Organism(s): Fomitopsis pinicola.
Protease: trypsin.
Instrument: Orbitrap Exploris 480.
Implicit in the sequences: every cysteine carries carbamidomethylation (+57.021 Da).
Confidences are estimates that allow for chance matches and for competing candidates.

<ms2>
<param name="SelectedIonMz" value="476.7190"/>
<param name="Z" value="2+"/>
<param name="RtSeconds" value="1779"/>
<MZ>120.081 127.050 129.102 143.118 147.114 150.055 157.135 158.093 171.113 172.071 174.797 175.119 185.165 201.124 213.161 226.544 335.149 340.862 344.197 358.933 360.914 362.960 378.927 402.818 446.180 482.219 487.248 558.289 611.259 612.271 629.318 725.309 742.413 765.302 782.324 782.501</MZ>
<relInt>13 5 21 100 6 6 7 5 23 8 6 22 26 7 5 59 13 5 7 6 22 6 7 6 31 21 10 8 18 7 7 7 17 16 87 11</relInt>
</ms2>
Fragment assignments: 120.08: imm F, 143.12: a2, 158.09: y1-NH3, 171.11: b2, 172.07: internal GN, 175.12: y1, 335.15: y2, 482.22: y3, 611.26: y4, 725.31: y5, 765.30: y6-NH3, 782.32: y6
Candidate peptides:
1) GLGNEFCR, 99%
PTMs: only the fixed ones | Formula: C39H61N13O13S | Share of listed intensity explained: 53% | Bond coverage: 6 of 7 | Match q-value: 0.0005